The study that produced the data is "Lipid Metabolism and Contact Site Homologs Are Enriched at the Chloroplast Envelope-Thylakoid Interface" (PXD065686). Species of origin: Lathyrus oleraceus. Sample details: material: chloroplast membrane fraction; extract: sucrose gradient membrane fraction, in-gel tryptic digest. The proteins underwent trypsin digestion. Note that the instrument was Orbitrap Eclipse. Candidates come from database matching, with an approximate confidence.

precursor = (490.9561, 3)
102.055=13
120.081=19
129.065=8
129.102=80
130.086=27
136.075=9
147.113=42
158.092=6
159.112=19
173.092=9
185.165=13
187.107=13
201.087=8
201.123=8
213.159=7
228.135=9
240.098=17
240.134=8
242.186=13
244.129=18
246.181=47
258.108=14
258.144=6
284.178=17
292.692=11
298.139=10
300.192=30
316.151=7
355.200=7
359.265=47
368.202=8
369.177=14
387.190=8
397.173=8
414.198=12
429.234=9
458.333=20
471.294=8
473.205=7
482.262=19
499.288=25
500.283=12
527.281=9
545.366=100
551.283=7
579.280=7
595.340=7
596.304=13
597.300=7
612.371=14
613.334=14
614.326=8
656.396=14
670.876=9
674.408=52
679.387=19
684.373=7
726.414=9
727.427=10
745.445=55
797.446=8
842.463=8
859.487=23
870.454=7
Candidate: IKEQLNAESVLVK, probability 0.99
Molecular formula: C65H115N17O21 | Error: +0.8 ppm | Matched intensity: 79% | Protein: Protein BOLA4, chloroplastic/mitochondrial (KIW84_063218, A0A9D4W8X2) | Neutral mass: 1469.846 Da | Stretches of unproven order: E3-Q4
Peak labels: 102.055 [imm. E], 129.102 [y1-H2O], 130.086 [y1-NH3], 147.113 [y1], 159.112 [internal SV-CO], 173.092 [internal AE-CO], 185.165 [internal VL-CO], 187.107 [internal SV], 201.087 [internal AE], 213.159 [internal VL], 228.135 [internal LN], 240.098 [internal EQ-H2O], 240.134 [internal KE-H2O], 242.186 [b2], 246.181 [y2], 258.108 [internal EQ], 258.144 [internal KE], 298.139 [internal ESV-H2O], 300.192 [internal SVL], 316.151 [internal ESV], 355.200 [b6-NH3(2+)], 359.265 [y3], 387.190 [internal AESV], 429.234 [internal ESVL], 458.333 [y4], 471.294 [a4], 482.262 [b4-NH3], 499.288 [b4], 545.366 [y5], 595.340 [b5-NH3], 612.371 [b5], 656.396 [y6-H2O], 670.876 [y12-NH3(2+)], 674.408 [y6], 679.387 [y12(2+)], 726.414 [b6], 727.427 [y7-H2O], 745.445 [y7], 797.446 [b7], 842.463 [y8-NH3], 859.487 [y8]